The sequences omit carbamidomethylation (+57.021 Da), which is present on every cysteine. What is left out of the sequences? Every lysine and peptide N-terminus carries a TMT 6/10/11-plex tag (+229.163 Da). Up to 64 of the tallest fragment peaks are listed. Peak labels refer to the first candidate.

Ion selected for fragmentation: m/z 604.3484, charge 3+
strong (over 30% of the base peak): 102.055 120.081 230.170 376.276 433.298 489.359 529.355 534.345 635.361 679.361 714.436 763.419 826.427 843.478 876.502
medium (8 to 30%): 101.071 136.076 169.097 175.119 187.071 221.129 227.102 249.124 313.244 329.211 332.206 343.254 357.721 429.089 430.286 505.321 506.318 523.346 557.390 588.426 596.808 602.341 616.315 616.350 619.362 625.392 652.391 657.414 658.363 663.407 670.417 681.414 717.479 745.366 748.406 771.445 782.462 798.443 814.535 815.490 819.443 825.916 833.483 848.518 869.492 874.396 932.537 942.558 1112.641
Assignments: y1 (376.276); b6 (843.478); Imm-F (120.081); intact tag (230.170); y2 (433.298); y3 (534.345); Imm-E (102.055); b3 (529.355); b5 (714.436); b1 (343.254); b4 (657.414); b2 (430.286); y4 (681.414); Imm-Q (101.071); y6 (869.492); y5 (782.462); y4-H2O (663.407); y4-H2O^2+ (332.206)
Proposed peptides:
1. LSVQGEVSTFTGK: confident, 99%
PTMs: only the fixed ones; Molecular formula: C75[13C]8H137N17[15N]2O25; Precursor error: -0.5 ppm; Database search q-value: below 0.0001; Protein's organism: Rattus norvegicus; Order not fixed by the main ion series: none

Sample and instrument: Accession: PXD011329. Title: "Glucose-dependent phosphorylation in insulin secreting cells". Material from Rattus norvegicus was analysed. Sample details: strain: INS-1E; material: cell lysate; medium: Krebs-Ringer bicarbonate HEPES buffer; multiplexed conditions: high glucose 16.7 mM and low glucose 2.5 mM at 5, 30 and 60 min. Cleavage enzyme: trypsin. Run on LTQ Orbitrap Elite.